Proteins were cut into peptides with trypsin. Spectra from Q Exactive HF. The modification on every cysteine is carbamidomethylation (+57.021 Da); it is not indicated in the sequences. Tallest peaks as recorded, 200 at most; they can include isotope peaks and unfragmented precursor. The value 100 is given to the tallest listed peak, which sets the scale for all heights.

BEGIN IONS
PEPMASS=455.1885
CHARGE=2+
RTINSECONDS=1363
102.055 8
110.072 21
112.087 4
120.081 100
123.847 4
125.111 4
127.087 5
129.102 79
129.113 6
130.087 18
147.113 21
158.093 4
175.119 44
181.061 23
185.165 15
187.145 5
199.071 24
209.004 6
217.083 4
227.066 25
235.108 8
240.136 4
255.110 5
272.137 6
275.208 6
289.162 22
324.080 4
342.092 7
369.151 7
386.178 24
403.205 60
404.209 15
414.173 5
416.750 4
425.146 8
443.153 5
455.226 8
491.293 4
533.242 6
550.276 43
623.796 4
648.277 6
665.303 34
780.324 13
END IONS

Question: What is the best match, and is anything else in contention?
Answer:
#1 EDDFNNR (99%)

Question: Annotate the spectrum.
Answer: 102.055 [a1] | 112.087 [R-17 immonium] | 120.081 [F immonium] | 129.113 [R immonium] | 158.093 [y1-17] | 175.119 [y1] | 217.083 [a2] | 227.066 [b2-18] | 272.137 [y2-17] | 289.162 [y2] | 342.092 [b3-18] | 386.178 [y3-17] | 403.205 [y3] | 404.209 [y3 iso1] | 533.242 [y4-17] | 550.276 [y4] | 648.277 [y5-17] | 665.303 [y5] | 780.324 [y6]

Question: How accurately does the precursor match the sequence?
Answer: m/z (calc) = 455.1885; error = 0.0 ppm.

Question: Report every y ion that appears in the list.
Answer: y1, y2, y3, y4, y5 and y6.